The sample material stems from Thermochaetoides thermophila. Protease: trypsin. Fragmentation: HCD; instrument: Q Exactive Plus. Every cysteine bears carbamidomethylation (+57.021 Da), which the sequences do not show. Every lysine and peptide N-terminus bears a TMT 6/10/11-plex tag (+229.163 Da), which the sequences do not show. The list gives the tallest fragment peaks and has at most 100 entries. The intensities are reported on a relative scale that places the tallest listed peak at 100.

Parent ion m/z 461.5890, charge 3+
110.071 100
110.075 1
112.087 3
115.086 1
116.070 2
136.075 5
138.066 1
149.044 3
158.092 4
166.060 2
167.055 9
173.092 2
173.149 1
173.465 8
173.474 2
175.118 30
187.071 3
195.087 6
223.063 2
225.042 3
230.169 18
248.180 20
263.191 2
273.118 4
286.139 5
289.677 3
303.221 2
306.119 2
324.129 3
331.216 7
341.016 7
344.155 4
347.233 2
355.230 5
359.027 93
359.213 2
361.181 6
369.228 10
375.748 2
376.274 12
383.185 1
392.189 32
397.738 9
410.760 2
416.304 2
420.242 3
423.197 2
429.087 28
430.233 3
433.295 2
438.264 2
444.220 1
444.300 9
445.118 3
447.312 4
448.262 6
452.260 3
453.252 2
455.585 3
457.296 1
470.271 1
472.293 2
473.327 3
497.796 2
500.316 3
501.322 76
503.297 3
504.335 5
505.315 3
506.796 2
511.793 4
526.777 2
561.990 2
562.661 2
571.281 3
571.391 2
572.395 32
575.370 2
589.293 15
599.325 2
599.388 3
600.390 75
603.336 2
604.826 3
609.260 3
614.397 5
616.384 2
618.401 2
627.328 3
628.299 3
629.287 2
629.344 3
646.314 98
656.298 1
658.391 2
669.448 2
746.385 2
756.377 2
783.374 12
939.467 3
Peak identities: 110.071 (H immonium); 112.087 (R-NH3 immonium); 158.092 (y1-NH3); 175.118 (y1); 187.071 (int GE); 195.087 (int HG); 230.169 (cleaved tag); 273.118 (y2-NH3); 286.139 (int GEV); 303.221 (a1); 306.119 (int HGE-H2O); 324.129 (int HGE); 331.216 (b1); 344.155 (y3-NH3); 361.181 (y3); 369.228 (b5²⁺); 383.185 (y7-H2O²⁺); 392.189 (y7²⁺); 397.738 (b6²⁺); 416.304 (a2); 423.197 (int VHGE); 444.300 (b2); 453.252 (b7-H2O²⁺); 455.585 (precursor-H2O³⁺); 473.327 (a3); 501.322 (b3); 511.793 (b8²⁺); 526.777 (y10²⁺); 571.281 (y5-H2O); 572.395 (a4); 589.293 (y5); 600.390 (b4); 604.826 (b10²⁺); 628.299 (y6-H2O); 629.287 (y6-NH3); 646.314 (y6); 783.374 (y7); 939.467 (y9)
Candidate sequences: {"TLGVHGEVADR": 0.99}
PTMs: only the fixed ones
Monoisotopic mass: 1381.7517 Da
Error: -4.7 ppm
Intensity explained: 66%
Bonds covered: 8 of 10
From protein: Oxidoreductase-like domain-containing protein (CTHT_0044890, G0S982)
Taxon: Chaetomium thermophilum
Precursor neutral mass: 1381.745 Da
Order not shown by the fragments: E7-V8, A9-D10